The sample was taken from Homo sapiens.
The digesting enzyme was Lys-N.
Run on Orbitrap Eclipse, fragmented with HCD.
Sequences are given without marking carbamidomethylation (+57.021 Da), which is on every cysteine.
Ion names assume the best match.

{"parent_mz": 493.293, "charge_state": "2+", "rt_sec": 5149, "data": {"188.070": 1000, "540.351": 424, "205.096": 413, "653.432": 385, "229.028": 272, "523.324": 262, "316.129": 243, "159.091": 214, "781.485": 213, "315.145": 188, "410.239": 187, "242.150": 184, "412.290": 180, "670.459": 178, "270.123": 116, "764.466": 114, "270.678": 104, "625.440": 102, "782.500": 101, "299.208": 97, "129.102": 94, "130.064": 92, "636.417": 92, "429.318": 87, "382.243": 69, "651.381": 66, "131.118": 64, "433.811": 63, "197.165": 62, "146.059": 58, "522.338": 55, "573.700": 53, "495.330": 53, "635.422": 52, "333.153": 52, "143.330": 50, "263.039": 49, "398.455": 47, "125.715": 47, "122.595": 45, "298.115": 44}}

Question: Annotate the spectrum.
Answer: 159.091: W immonium, 205.096: y1, 242.150: internal-LQ, 270.678: b5²⁺, 299.208: b3, 315.145: y2-H2O, 316.129: y2-NH3, 333.153: y2, 382.243: b7-H2O²⁺, 412.290: b4, 522.338: b5-H2O, 523.324: b5-NH3, 540.351: b5, 625.440: a6, 635.422: b6-H2O, 636.417: b6-NH3, 653.432: b6, 764.466: b7-NH3, 781.485: b7

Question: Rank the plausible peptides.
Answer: KGLLQLQW - 99%

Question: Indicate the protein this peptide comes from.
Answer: Mitochondrial import receptor subunit TOM70 (TOMM70, O94826), residues 516 to 523.

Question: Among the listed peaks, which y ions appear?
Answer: y1 and y2.

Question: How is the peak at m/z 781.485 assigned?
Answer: For m/z 781.485, the assignment is b7: the first 7 residues (KGLLQLQ), charge 1+.

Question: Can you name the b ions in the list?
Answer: b3, b4, b5, b6 and b7.